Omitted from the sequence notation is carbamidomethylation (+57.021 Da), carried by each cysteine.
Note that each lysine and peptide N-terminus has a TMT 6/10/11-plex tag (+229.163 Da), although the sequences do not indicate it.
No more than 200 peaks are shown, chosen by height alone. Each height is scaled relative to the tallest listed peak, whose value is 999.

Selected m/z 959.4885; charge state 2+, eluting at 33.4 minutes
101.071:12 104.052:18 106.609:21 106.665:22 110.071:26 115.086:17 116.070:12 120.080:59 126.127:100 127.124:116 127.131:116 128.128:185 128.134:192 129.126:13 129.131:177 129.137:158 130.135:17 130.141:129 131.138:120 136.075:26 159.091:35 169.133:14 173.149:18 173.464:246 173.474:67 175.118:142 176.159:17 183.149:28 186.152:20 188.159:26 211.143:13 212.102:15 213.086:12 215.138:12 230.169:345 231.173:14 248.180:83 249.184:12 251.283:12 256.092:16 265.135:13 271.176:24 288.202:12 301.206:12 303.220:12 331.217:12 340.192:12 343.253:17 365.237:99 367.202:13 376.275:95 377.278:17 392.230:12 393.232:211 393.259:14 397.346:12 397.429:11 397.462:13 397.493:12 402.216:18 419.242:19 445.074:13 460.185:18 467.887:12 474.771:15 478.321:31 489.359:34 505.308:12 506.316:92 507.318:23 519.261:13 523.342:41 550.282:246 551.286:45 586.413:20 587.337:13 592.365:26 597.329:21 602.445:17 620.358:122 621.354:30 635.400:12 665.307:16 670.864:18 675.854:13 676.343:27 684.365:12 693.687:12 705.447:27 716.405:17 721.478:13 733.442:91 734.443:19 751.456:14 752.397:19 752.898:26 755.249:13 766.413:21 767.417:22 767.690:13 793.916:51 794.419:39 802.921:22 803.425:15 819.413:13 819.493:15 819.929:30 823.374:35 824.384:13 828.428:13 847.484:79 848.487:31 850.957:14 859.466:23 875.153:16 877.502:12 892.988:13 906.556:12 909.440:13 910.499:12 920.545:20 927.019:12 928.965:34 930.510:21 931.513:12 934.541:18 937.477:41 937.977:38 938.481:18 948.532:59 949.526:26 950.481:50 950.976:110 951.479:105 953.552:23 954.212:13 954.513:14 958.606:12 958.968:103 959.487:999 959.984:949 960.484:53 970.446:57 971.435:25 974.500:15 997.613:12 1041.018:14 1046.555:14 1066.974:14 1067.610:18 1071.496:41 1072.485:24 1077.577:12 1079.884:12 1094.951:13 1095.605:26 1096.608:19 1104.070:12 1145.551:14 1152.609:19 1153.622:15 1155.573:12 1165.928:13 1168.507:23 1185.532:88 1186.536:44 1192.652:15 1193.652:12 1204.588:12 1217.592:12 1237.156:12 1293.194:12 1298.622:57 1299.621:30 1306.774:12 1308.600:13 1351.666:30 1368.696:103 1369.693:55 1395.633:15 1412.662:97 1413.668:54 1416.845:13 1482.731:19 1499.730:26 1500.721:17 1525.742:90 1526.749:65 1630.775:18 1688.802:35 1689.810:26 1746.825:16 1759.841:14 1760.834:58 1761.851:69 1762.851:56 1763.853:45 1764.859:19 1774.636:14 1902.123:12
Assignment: YLNLNTFGTDMMLR
Confidence: near certain, 99%
Modifications: only the fixed ones | Elemental formula: C82[13C]4H137N20[15N]O24S2 | Mass error: -3.5 ppm | Intensity explained: 69% | Backbone bonds with an ion: 12 of 13 | Protein match: Letm1 RBD domain-containing protein (CTHT_0073430, G0SHU7) | Position in protein: 340-353 | Protein's organism: Chaetomium thermophilum | Stretches of unproven order: G8-T9
Peak annotations:
- 959.49: prec^2+
- 959.98: prec^2+ 13C
- 230.17: whole tag
- 550.28: y(4)
- 393.23: b(1)
- 128.13: tag reporter
- 128.13: tag reporter
- 129.13: tag reporter
- 129.14: tag reporter
- 175.12: y(1)
- 130.14: tag reporter
- 620.36: b(3)
- 131.14: tag reporter
- 127.13: tag reporter
- 127.12: tag reporter
- 950.98: prec-NH3^2+
- 951.48: prec-NH3^2+ 13C
- 1368.70: b(10)
- 126.13: tag reporter
- 365.24: a(1)
- 1412.66: y(12)
- 506.32: b(2)
- 733.44: b(4)
- 1525.74: y(13)
- 1185.53: y(10)
- 847.48: b(5)
- 1526.75: y(13) 13C
- 948.53: b(6)
- 120.08: immonium F
- 1298.62: y(11)
- 970.45: y(8)
- 1369.69: b(10) 13C
- 1413.67: y(12) 13C
- 960.48: prec^2+ 13C2
- 950.48: prec-H2O^2+
- 551.29: y(4) 13C
- 1186.54: y(10) 13C
- 1071.50: y(9)
- 823.37: y(7)
- 478.32: a(2)
- 848.49: b(5) 13C
- 1351.67: b(10)-NH3
- 1299.62: y(11) 13C
- 705.45: a(4)
- 136.08: immonium Y
- 1095.61: b(7)
- 592.37: a(3)
- 1499.73: b(11)
- 271.18: y(2)-NH3
- 507.32: b(2) 13C
- 1168.51: y(10)-NH3
- 419.24: y(3)
- 734.44: b(4) 13C
- 1096.61: b(7) 13C
- 402.22: y(3)-NH3
- 1630.78: b(12)
- 104.05: immonium M
- 1067.61: a(7)
- 1500.72: b(11) 13C
- 130.14: tag reporter
- 665.31: y(5)
- 819.49: a(5)
- 1395.63: y(12)-NH3
- 231.17: whole tag 13C
- 129.13: tag reporter
- 824.38: y(7) 13C
- 288.20: y(2)

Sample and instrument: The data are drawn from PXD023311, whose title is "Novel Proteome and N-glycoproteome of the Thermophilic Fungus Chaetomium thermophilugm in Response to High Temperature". This one is from Thermochaetoides thermophila. Recorded for this sample: strain: CGMCC 3.17990; material: mycelium; medium: CCM medium; time: 3 days growth; temperature: 30, 50 and 55 °C mixed in one TMT set; fraction: 7. The sample was digested using trypsin. For these measurements the instrument was Q Exactive Plus and fragmentation was done by HCD.